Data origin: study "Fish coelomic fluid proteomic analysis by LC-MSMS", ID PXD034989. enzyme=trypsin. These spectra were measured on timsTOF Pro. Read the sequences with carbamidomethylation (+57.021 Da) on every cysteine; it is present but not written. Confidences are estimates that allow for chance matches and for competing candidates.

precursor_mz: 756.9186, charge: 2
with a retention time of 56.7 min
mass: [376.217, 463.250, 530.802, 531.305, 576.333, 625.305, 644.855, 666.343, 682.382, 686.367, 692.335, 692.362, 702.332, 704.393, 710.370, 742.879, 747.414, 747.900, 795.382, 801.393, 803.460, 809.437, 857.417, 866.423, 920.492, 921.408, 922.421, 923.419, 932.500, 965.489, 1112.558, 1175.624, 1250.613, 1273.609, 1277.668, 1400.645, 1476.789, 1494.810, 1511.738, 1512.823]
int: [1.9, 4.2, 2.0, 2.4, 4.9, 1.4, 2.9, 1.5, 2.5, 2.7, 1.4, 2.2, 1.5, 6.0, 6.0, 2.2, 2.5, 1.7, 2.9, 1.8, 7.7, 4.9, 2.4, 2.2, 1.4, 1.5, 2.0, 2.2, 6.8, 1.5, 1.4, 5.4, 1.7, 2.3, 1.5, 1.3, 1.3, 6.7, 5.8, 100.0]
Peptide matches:
#1 [Gln->pyro-Glu]-QLLDKEVQLSGTAK [very strong]
Modifications: cyclisation to pyroglutamate on the N-terminus; Formula: C66H113N17O23; Precursor mass error: +2.1 ppm; Bond coverage: 9 of 13; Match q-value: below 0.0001; Observed mass: 1511.823 Da
Peak assignments:
| m/z | ion |
|---|---|
| 1512.82 | precursor |
| 803.46 | y8 |
| 932.50 | y9 |
| 710.37 | b6 |
| 704.39 | y7 |
| 1175.62 | y11 |
| 809.44 | b7 |
| 576.33 | y6 |
| 463.25 | y5 |
| 644.86 | y12^2 |
| 531.31 | y10^2 iso1 |
| 692.36 | b6-18 |
| 530.80 | y10^2 |
| 376.22 | y4 |
| 1277.67 | b12-18 |